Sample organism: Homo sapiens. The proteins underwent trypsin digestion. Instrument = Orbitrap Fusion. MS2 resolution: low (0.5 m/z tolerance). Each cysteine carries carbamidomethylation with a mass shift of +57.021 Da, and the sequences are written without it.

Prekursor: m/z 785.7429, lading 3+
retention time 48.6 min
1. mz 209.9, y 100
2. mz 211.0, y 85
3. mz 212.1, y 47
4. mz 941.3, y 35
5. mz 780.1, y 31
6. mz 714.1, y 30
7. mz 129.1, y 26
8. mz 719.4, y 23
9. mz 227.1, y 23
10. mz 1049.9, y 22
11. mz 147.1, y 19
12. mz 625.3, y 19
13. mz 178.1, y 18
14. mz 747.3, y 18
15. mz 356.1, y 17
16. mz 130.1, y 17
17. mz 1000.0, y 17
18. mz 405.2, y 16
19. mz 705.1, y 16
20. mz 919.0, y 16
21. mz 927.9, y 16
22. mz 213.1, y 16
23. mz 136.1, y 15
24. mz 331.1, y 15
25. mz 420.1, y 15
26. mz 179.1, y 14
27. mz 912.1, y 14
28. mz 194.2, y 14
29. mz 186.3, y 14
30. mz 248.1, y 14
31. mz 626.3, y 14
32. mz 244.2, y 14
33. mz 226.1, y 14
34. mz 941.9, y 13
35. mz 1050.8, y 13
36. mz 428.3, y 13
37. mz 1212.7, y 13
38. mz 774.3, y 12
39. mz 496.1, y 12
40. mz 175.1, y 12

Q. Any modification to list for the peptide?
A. No, nothing to report.

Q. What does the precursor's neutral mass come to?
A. Mass (neutral) 2354.207 Da, computed as (m/z − 1.00728) × 3.

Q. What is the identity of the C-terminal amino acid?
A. Lysine [K].

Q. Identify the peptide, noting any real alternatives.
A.
1. EKFNHRWWGGQPLWITATK | 0.99

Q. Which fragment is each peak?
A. [(147.1, "y_1"), (248.1, "y_2"), (420.1, "y_4"), (719.4, "y_6"), (919.0, "y_15^2+"), (1049.9, "y_17^2+"), (405.2, "b_3"), (714.1, "b_11^2+"), (912.1, "b_14^2+"), (129.1, "y_1-H2O"), (705.1, "b_11-H2O^2+"), (780.1, "parent-H2O^3+")]

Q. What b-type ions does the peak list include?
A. b3, b11 and b14.

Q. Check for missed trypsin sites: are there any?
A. 2, after K2 and R6.